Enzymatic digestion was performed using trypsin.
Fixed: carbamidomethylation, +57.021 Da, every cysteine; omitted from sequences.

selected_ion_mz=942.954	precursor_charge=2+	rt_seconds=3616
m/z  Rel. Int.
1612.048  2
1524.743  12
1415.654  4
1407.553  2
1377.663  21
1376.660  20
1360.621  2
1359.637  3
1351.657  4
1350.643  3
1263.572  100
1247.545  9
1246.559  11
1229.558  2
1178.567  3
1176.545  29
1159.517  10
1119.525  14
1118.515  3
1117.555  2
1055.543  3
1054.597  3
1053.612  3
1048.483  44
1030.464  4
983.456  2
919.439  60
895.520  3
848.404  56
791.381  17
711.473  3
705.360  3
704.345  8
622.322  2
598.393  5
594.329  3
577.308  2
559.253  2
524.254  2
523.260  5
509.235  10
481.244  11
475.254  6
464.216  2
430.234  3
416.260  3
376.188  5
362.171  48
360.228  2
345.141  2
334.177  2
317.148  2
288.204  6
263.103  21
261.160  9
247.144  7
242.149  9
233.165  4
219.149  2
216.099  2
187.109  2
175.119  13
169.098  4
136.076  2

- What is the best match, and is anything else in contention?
  FDVFLSQEAGSCQQIR - firm, 99%

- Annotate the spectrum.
  1263.572 = y11 | 919.439 = y8 | 848.404 = y7 | 362.171 = b3 | 1048.483 = y9 | 1176.545 = y10 | 1377.663 = y12 M+1 | 263.103 = b2 | 1376.660 = y12 | 791.381 = y6 | 175.119 = y1 | 481.244 = a4 | 1246.559 = y11-NH3 | 1159.517 = y10-NH3 | 509.235 = b4 | 242.149 = internal QI | 261.160 = internal FL | 704.345 = y5 | 247.144 = internal VF | 475.254 = internal DVFL | 288.204 = y2 | 233.165 = internal FL-CO | 1030.464 = y9-H2O | 1359.637 = y12-NH3 | 594.329 = a5 | 416.260 = y3 | 219.149 = internal VF-CO | 622.322 = b5 | 334.177 = a3 | 360.228 = internal VFL | 345.141 = internal SQE | 216.099 = internal SQ

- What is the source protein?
  Protein kinase domain-containing protein (SMACR_02970, A0A8S9A330), residues 88 to 103.

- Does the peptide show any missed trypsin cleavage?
  Missed cleavages: none.

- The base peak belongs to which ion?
  The ion observed at m/z 1263.572 is y11. It represents the last 11 residues (SQEAGSCQQIR), charge 1+.